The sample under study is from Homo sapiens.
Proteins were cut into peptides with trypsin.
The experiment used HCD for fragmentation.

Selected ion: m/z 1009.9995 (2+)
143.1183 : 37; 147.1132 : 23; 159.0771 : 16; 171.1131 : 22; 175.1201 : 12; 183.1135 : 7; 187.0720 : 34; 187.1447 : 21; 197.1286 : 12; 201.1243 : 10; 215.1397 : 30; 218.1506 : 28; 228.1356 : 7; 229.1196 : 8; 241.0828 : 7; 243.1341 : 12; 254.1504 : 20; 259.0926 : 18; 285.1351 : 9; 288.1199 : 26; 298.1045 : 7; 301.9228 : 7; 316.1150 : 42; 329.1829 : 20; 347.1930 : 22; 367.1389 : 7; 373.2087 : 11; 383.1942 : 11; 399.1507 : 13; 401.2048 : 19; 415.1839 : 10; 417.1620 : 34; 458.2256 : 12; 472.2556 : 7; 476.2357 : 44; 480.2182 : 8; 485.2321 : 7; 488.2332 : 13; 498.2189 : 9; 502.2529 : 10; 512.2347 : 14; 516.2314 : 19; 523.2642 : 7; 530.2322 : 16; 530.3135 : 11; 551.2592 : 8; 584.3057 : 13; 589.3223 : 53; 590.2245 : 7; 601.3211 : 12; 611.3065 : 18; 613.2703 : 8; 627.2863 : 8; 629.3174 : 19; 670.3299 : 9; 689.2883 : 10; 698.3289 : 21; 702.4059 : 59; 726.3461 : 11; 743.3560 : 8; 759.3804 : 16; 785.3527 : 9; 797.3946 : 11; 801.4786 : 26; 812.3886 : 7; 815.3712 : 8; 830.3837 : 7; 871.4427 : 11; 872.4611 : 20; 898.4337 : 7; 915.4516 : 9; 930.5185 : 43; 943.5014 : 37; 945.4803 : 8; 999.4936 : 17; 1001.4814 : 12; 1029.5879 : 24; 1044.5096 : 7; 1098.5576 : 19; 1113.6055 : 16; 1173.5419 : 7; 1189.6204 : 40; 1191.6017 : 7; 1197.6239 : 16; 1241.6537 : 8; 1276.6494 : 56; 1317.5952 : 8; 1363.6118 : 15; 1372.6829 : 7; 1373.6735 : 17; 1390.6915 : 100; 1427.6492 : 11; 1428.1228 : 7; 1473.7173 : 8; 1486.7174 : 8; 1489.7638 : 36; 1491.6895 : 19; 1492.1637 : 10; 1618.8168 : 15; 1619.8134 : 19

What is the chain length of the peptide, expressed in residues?
18 residues in total.

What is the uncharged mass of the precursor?
2017.984 Da, from (m/z − 1.00728) × 2.

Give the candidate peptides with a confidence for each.
1. LTGEEVNSC(cam)VEVLLEEAK (confidence 0.99)

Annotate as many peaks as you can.
147.1132: y1, 159.0771: internal TG, 187.0720: internal GE, 187.1447: a2, 197.1286: b2-H2O, 201.1243: y2-NH3, 215.1397: b2, 218.1506: y2, 229.1196: internal EV, 241.0828: internal EE-H2O, 243.1341: internal LE, 254.1504: b3-H2O, 259.0926: internal EE, 288.1199: internal TGE, 298.1045: internal GEE-H2O, 316.1150: internal GEE, 329.1829: y3-H2O, 347.1930: y3, 373.2087: a4, 383.1942: b4-H2O, 401.2048: b4, 415.1839: internal GEEV, 417.1620: internal TGEE, 458.2256: y4-H2O, 476.2357: y4, 512.2347: b5-H2O, 589.3223: y5, 601.3211: a6, 611.3065: b6-H2O, 629.3174: b6, 702.4059: y6, 743.3560: b7, 801.4786: y7, 812.3886: b8-H2O, 830.3837: b8, 930.5185: y8, 1001.4814: precursor-NH3++, 1029.5879: y9, 1189.6204: y10, 1276.6494: y11, 1317.5952: b12, 1372.6829: y12-H2O, 1373.6735: y12-NH3, 1390.6915: y12, 1489.7638: y13, 1618.8168: y14, 1619.8134: y14 isotope

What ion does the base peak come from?
Identity of m/z 1390.6915: y12 - the last 12 residues (NSCVEVLLEEAK), charge 1+.

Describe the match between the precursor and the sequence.
From the calculated m/z, 1010.0012, an error of -1.7 ppm follows.

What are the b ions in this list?
b2, b4, b6, b7, b8 and b12.

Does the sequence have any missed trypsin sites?
No site was missed.